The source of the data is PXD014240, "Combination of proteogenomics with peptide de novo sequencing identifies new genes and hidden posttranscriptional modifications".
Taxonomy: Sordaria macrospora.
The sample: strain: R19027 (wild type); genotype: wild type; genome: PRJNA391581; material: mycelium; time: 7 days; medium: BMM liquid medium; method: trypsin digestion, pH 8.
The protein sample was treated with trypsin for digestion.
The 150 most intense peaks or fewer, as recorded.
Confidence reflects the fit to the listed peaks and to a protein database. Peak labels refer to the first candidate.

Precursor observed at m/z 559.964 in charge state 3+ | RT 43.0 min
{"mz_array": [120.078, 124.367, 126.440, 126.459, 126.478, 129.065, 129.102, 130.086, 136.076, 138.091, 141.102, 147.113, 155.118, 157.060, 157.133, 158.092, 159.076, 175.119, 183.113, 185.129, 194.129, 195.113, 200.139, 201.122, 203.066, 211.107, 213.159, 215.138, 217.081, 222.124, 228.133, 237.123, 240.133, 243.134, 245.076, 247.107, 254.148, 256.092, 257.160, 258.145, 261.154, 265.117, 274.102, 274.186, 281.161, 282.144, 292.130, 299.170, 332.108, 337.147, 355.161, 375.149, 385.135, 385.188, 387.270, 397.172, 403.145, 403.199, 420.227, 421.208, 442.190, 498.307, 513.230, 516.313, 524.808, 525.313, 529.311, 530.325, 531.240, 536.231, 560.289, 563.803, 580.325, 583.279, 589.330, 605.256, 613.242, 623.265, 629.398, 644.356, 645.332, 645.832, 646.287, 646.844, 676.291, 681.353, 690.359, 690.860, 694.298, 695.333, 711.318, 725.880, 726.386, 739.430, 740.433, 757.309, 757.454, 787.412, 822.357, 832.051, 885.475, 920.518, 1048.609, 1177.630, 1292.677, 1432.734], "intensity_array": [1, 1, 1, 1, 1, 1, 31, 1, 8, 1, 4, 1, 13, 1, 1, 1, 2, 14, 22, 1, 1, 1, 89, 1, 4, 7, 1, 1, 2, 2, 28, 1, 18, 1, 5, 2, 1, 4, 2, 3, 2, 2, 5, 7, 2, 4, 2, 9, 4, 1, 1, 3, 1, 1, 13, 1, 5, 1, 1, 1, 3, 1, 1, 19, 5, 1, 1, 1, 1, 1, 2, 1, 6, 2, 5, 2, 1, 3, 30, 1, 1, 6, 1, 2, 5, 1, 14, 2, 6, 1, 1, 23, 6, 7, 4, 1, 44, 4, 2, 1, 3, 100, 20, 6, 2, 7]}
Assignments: 175.12 -> y1 +R, 274.19 -> y2 +V, 387.27 -> y3 +I, 516.31 -> y4 +E, 629.40 -> y5 +L, 757.45 -> y6 +Q, 920.52 -> y7 +Y, 1048.61 -> y8 +K, 524.81 -> y8++, 589.33 -> y9++ +E, 1292.68 -> y10 +D, 646.84 -> y10++, 690.36 -> y11++ +S, 725.88 -> y12++ +A, 228.13 -> b2 +NL, 299.17 -> b3 +A, 158.09 -> y1-NH3, 257.16 -> y2-NH3, 498.31 -> y4-H2O, 580.33 -> y9-H2O++, 681.35 -> y11-H2O++, 1432.73 -> y12-H2O, 211.11 -> b2-NH3, 281.16 -> b3-H2O, 282.14 -> b3-NH3, 613.24 -> b6-NH3, 200.14 -> a2, 157.13 -> int(LA-CO), 159.08 -> int(AS), 185.13 -> int(LA), 203.07 -> int(SD), 213.16 -> int(IV), 215.14 -> int(LE-CO), 217.08 -> int(DE-CO), 240.13 -> int(EK-H2O), 243.13 -> int(LE), 245.08 -> int(DE), 256.09 -> int(ASD-H2O), 258.15 -> int(EK), 274.10 -> int(ASD), 292.13 -> int(YQ), 332.11 -> int(SDE), 403.15 -> int(ASDE), 403.20 -> int(EKY-H2O), 421.21 -> int(EKY), 536.23 -> int(DEKY), 136.08 -> imm. Y, 525.31 -> y8++ M+1, 690.86 -> y11++ M+1, 726.39 -> y12++ M+1
Candidates, best first: {"NLASDEKYQLEIVR": 0.99}
Formula: C73H120N20O25 | Calculated monoisotopic mass: 1676.8733 Da | Intensity explained: 77% | Bond coverage: 12 of 13 | Protein's organism: Sordaria macrospora | Observed mass: 1676.870 Da | Residues the ladder does not order: N1-L2